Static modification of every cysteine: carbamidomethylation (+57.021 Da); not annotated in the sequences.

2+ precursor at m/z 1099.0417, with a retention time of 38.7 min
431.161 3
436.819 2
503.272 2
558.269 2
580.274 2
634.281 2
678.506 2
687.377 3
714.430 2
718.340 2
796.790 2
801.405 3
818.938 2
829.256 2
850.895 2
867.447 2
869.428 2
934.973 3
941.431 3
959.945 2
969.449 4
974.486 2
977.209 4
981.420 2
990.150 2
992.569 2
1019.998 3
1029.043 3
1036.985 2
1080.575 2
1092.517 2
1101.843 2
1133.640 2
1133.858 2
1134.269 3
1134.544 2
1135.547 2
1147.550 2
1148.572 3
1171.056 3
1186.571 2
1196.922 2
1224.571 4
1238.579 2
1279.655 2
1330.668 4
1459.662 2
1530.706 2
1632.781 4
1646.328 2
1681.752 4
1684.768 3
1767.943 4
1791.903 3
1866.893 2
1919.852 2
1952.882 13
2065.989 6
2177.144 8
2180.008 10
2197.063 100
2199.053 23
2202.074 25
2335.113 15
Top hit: WEDPGKQLYNVEATSYALL
Chance of being right: 55%
Assignments: b3 at 431.161 | b15-H2O 2+ at 850.895 | y8 at 867.447 | b16 2+ at 941.431 | y10 at 1080.575 | b11 at 1330.668 | b12 at 1459.662 | b13 at 1530.706 | b17 at 1952.882 | b18 at 2065.989

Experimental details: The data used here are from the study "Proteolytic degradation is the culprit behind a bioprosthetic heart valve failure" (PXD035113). The sample originates from Homo sapiens. Peptides were generated by digestion with trypsin. Analysis was carried out on maXis.